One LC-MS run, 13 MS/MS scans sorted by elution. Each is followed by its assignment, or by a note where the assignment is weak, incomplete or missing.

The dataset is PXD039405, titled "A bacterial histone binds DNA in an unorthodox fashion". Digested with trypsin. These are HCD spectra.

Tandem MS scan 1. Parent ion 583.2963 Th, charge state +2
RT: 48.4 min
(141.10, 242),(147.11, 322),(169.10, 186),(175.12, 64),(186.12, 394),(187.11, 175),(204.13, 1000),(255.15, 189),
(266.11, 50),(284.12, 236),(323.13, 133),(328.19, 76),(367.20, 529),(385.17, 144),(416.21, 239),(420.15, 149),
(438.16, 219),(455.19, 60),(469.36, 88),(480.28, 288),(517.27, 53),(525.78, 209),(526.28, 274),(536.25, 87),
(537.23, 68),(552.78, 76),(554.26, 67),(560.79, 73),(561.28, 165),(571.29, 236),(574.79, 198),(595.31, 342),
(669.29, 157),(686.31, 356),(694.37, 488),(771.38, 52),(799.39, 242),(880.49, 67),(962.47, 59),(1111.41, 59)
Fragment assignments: 147.11 [y1+] | 186.12 [y2-H2O+] | 187.11 [y2-NH3+] | 204.13 [y2+] | 328.19 [internal-VDL] | 367.20 [y3+] | 455.19 [b4-NH3+] | 480.28 [y4+] | 517.27 [y9-NH3++] | 525.78 [y9++] | 526.28 [y9++ isotope] | 554.26 [b5-NH3+] | 571.29 [b5+] | 574.79 [precursor-NH3++] | 595.31 [y5+] | 669.29 [b6-NH3+] | 686.31 [b6+] | 694.37 [y6+] | 799.39 [b7+] | 962.47 [b8+]
Suggested sequence: DGNK[Carbamidomethyl]VDLYGK (moderate, 70%)

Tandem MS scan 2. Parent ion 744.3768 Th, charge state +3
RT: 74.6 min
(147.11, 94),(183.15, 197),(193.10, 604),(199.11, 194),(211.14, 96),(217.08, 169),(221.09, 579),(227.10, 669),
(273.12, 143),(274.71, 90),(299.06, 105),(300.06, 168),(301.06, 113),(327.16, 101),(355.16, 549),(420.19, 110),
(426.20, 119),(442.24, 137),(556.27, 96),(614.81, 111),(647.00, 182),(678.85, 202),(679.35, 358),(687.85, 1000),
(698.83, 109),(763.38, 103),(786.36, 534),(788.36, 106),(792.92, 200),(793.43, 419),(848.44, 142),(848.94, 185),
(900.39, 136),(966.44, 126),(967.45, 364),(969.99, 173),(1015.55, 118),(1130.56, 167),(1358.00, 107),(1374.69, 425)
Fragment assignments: 147.11 [y1+] | 193.10 [a2+] | 221.09 [b2+] | 355.16 [internal-PEQ] | 426.20 [internal-APEQ] | 442.24 [y4+] | 678.85 [y12-H2O++] | 679.35 [y12-H2O++ isotope] | 687.85 [y12++] | 792.92 [y14++] | 848.44 [y15-NH3++] | 848.94 [y15-NH3++ isotope] | 969.99 [y17++] | 1015.55 [y9+] | 1130.56 [y10+] | 1374.69 [y12+]
Suggested sequence: GYAPEQPIPFDHSLHVGTHK at M+1 (strong, 90%)
Bonds covered: 8 of 19 | Order not shown by the fragments: G1-Y2, P4-Q6, P7-I8, P9-F10, H12-V16, G17-H19

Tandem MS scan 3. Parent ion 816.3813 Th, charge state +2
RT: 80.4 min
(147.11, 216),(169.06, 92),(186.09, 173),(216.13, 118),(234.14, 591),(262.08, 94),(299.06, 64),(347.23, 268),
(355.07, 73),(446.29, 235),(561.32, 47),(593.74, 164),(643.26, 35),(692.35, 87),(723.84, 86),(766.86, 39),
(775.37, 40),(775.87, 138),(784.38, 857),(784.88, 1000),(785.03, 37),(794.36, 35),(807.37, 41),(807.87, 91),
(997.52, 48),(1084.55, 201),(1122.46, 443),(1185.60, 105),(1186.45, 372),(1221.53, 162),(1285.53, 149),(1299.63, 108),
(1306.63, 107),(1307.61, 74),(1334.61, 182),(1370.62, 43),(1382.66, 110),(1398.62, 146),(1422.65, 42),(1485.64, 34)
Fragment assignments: 147.11 [y1+] | 169.06 [b2-NH3+] | 186.09 [b2+] | 216.13 [y2-H2O+] | 234.14 [y2+] | 262.08 [internal-M[Oxidation]N] | 347.23 [y3+] | 446.29 [y4+] | 723.84 [y13++] | 784.38 [precursor-CH4SO++] | 784.88 [precursor-CH4SO++ isotope] | 807.37 [precursor-H2O++] | 807.87 [precursor-NH3++] | 997.52 [y9+] | 1084.55 [y10+] | 1122.46 [b11-CH4SO+] | 1185.60 [y11+] | 1186.45 [b11+] | 1221.53 [b12-CH4SO+] | 1285.53 [b12+] | 1299.63 [y12+] | 1334.61 [b13-CH4SO+] | 1370.62 [a13+] | 1398.62 [b13+] | 1485.64 [b14+]
Suggested sequence: GQM[Oxidation]NTSAETIDVLSK, carrying a sodium ion in place of a proton (+21.982 Da) at an undetermined site (strong, 90%)

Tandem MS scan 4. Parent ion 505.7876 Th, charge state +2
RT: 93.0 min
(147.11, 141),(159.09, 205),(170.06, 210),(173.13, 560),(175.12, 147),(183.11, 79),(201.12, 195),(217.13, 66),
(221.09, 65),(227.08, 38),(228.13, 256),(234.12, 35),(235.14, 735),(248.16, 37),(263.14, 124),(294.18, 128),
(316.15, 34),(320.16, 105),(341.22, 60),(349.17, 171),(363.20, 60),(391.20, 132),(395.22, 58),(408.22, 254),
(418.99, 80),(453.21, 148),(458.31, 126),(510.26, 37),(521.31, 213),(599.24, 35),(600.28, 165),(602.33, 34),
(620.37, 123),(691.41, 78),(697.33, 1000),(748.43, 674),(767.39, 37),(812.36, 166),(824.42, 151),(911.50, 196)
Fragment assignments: 147.11 [y1+] | 221.09 [internal-YG] | 228.13 [internal-LN] | 235.14 [a2+] | 263.14 [b2+] | 294.18 [y2+] | 320.16 [b3+] | 341.22 [internal-GAVL] | 363.20 [a4+] | 391.20 [b4+] | 408.22 [y3+] | 521.31 [y4+] | 620.37 [y5+] | 691.41 [y6+] | 748.43 [y7+] | 911.50 [y8+]
Suggested sequence: VYGAVLNFK (very strong, 99%)
Bonds covered: 8 of 8 | Order not shown by the fragments: none

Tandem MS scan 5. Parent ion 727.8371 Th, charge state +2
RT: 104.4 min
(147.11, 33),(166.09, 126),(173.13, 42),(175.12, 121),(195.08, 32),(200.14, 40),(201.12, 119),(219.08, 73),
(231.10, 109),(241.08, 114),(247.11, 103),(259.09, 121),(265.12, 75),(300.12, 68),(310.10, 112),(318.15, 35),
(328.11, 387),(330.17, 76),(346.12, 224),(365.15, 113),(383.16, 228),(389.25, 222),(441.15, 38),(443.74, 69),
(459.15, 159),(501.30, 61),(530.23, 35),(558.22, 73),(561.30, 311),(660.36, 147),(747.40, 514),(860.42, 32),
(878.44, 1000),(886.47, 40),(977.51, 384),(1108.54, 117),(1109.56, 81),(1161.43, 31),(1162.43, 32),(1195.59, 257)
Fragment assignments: 175.12 [y1+] | 219.08 [internal-SM] | 231.10 [a2+] | 241.08 [b2-H2O+] | 259.09 [b2+] | 318.15 [internal-SMV] | 328.11 [b3-H2O+] | 330.17 [internal-DTL] | 346.12 [b3+] | 389.25 [y3+] | 459.15 [b4-H2O+] | 558.22 [b5-H2O+] | 561.30 [y5+] | 660.36 [y6+] | 747.40 [y7+] | 860.42 [y8-H2O+] | 878.44 [y8+] | 977.51 [y9+] | 1108.54 [y10+] | 1195.59 [y11+]
Suggested sequence: EESMVMSVGDTLR at M+1 (very strong, 99%)
Bonds covered: 9 of 12 | Order not shown by the fragments: G9-D10, T11-L12

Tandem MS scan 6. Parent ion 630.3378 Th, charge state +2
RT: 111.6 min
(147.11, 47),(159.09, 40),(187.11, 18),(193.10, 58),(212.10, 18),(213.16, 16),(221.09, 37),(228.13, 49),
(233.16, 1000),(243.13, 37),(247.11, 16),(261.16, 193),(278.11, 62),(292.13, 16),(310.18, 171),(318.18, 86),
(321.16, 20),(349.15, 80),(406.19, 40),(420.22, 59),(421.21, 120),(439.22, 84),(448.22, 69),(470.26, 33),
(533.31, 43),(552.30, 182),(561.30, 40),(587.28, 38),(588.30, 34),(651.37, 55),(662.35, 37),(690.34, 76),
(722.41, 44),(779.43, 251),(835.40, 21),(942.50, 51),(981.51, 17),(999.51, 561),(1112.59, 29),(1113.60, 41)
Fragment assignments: 147.11 [y1+] | 193.10 [internal-GY-CO] | 213.16 [internal-VL] | 221.09 [internal-GY] | 228.13 [internal-GAV] | 233.16 [a2+] | 243.13 [internal-LE] | 261.16 [b2+] | 278.11 [internal-GYG] | 292.13 [internal-YGA] | 310.18 [y2+] | 318.18 [b3+] | 349.15 [internal-GYGA] | 406.19 [internal-LEY] | 421.21 [y3-H2O+] | 439.22 [y3+] | 552.30 [y4+] | 651.37 [y5+] | 722.41 [y6+] | 779.43 [y7+] | 942.50 [y8+] | 981.51 [y9-H2O+] | 999.51 [y9+] | 1112.59 [y10+] | 1113.60 [y10+ isotope]
Suggested sequence: FIGYGAVLEYK (very strong, 99%)
Bonds covered: 10 of 10 | Order not shown by the fragments: none

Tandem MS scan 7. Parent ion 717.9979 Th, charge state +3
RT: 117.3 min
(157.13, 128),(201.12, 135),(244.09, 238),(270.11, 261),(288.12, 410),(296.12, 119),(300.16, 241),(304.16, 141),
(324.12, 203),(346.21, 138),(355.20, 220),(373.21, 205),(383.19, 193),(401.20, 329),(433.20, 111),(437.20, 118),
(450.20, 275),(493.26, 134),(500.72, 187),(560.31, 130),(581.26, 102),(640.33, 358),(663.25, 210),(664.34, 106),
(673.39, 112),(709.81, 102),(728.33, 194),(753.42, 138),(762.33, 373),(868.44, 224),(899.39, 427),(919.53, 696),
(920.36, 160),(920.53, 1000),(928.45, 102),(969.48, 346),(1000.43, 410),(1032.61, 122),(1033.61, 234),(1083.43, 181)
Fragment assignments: 493.26 [y5+] | 640.33 [y6+] | 753.42 [y7+] | 868.44 [y8+] | 920.36 [b8+] | 969.48 [y9+] | 1083.43 [b9+]
Suggested sequence: GMETKEEDYVTDIFSASTK at M+1 (moderate, 75%) or GMETKEEDYVTDLFSASTK at M+1 (very weak, 15%)

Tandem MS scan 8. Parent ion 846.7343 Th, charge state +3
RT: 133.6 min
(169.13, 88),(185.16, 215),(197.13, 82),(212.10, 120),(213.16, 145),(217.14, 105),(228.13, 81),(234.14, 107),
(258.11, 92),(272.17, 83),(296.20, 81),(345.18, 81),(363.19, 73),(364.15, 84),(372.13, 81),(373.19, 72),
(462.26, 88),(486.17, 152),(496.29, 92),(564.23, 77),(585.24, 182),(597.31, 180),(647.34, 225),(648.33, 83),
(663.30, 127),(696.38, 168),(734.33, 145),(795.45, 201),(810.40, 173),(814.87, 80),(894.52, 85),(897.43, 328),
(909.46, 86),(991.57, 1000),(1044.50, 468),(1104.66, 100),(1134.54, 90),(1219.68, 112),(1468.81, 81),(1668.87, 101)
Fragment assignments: 217.14 [a2+] | 234.14 [y2+] | 345.18 [y3-H2O+] | 363.19 [y3+] | 372.13 [internal-PNC[Carbamidomethyl]] | 373.19 [b3+] | 462.26 [y4+] | 486.17 [internal-PNC[Carbamidomethyl]N] | 585.24 [internal-PNC[Carbamidomethyl]NV] | 647.34 [y6+] | 810.40 [y7+] | 814.87 [y14++] | 897.43 [y8+] | 909.46 [b7+] | 1044.50 [y9+]
Suggested sequence: MLQEFFLPNC[Carbamidomethyl]NVFSYGQVESK at M+1 (strong, 90%)
Bonds covered: 9 of 20 | Order not shown by the fragments: M1-Q3, E4-L7, P8-V12, G16-Q17, S20-K21

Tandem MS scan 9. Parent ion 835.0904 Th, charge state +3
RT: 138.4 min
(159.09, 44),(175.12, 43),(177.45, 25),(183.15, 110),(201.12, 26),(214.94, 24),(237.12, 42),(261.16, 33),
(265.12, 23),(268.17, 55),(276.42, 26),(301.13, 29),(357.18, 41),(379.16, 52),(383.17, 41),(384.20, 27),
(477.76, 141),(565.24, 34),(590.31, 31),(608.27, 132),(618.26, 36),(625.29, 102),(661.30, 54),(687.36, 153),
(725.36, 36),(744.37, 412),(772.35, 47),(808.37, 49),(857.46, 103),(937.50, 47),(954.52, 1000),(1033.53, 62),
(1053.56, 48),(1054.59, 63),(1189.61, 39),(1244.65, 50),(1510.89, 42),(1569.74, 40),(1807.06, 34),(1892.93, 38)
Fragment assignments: 159.09 [Imm-W] | 175.12 [y1+] | 237.12 [a2+] | 261.16 [internal-LF] | 265.12 [b2+] | 268.17 [internal-PIG] | 301.13 [internal-NW] | 357.18 [internal-NLE] | 379.16 [b3+] | 383.17 [internal-PNGN] | 477.76 [y9++] | 565.24 [b4+] | 590.31 [y5+] | 625.29 [internal-PNGNLE] | 661.30 [b5-NH3+] | 687.36 [y6+] | 744.37 [y7+] | 808.37 [b6-NH3+] | 857.46 [y8+] | 937.50 [y9-NH3+] | 954.52 [y9+]
Suggested sequence: TYNWLFPNGNLEVPIGPAWTGR at M+1 (strong, 85%)
Bonds covered: 9 of 21 | Order not shown by the fragments: T1-Y2, L5-V13, A18-G21

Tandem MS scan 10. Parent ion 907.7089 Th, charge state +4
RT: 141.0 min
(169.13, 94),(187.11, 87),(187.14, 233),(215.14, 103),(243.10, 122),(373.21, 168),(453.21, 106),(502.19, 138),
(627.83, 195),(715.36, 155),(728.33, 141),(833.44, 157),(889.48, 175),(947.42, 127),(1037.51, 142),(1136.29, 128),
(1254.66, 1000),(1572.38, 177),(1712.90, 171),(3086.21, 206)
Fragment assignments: 187.11 [y3++] | 187.14 [a2+] | 215.14 [b2+] | 373.21 [y3+] | 627.83 [y11++] | 715.36 [b6+] | 1254.66 [y11+]
Suggested sequence: TIEELEELQSVDNTLPGMSTALPVLQESIDPEK at M+2 (weak, 60%)

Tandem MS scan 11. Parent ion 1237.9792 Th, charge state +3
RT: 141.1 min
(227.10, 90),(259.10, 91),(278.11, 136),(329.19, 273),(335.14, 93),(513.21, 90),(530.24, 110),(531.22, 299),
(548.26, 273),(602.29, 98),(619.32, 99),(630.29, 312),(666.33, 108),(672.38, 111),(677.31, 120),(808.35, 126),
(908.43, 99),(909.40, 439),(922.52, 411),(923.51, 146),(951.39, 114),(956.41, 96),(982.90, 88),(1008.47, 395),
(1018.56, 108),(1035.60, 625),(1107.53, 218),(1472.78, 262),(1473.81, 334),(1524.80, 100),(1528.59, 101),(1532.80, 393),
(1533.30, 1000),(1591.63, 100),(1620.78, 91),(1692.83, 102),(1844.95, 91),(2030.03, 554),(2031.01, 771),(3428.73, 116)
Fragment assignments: 259.10 [b3+] | 530.24 [b6-H2O+] | 531.22 [b6-NH3+] | 630.29 [b7-NH3+] | 677.31 [y6+] | 808.35 [y7+] | 909.40 [y8+] | 1008.47 [y9+] | 1107.53 [y10+] | 1532.80 [y27++] | 1533.30 [y27++ isotope] | 2030.03 [y18+]
Suggested sequence: GNSAFAVPSLFLNLHIPLQEDNLLVVTMEGSEQK at M+1 (moderate, 70%) or GNSAFAVPSLFLNLHIPLQEDN[Deamidated]LLVVTMEGSEQK (very weak, 15%)

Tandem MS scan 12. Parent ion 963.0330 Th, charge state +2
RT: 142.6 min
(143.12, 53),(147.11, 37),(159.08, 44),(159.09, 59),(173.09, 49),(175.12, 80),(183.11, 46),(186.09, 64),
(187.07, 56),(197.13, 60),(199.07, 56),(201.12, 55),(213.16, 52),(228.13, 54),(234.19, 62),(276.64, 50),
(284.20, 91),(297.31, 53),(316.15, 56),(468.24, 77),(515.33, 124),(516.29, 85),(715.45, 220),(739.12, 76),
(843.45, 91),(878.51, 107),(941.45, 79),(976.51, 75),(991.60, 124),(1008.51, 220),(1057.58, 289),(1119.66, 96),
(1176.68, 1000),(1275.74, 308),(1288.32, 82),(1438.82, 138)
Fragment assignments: 143.12 [a2+] | 175.12 [y1+] | 183.11 [internal-LS-H2O] | 186.09 [internal-GQ] | 201.12 [internal-LS] | 228.13 [internal-GLG] | 284.20 [b3+] | 316.15 [internal-LSD] | 468.24 [b5-H2O+] | 515.33 [y5+] | 715.45 [y7+] | 878.51 [y8+] | 991.60 [y9+] | 1119.66 [y10+] | 1176.68 [y11+] | 1275.74 [y12+] | 1438.82 [y13+]
Suggested sequence: GLLSDYVGQLYSLGLGIR at M+1 (very strong, 99%)
Bonds covered: 10 of 17 | Order not shown by the fragments: G1-L3, S4-D5, S12-L13, G14-I17

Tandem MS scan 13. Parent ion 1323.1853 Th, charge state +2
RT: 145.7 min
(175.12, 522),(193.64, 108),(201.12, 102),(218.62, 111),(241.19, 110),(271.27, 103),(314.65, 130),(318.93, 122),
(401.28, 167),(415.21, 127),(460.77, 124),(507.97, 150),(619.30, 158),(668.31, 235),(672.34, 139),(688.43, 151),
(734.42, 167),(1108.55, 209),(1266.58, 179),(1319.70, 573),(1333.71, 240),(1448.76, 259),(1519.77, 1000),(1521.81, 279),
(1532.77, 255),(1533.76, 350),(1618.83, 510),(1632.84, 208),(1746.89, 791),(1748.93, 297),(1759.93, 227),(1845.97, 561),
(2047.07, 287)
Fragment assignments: 175.12 [y1+] | 201.12 [internal-IS] | 401.28 [y3+] | 668.31 [b7-H2O+] | 688.43 [y6+] | 1108.55 [b11-NH3+] | 1319.70 [y12+] | 1448.76 [y13+] | 1519.77 [y14+] | 1618.83 [y15+] | 1746.89 [y16+] | 1845.97 [y17+]
Suggested sequence: NAQDGISLVQVAEGSMNEISSILIR at M+1 (strong, 90%)
Bonds covered: 9 of 24 | Order not shown by the fragments: N1-L8, G14-I19, S20-I22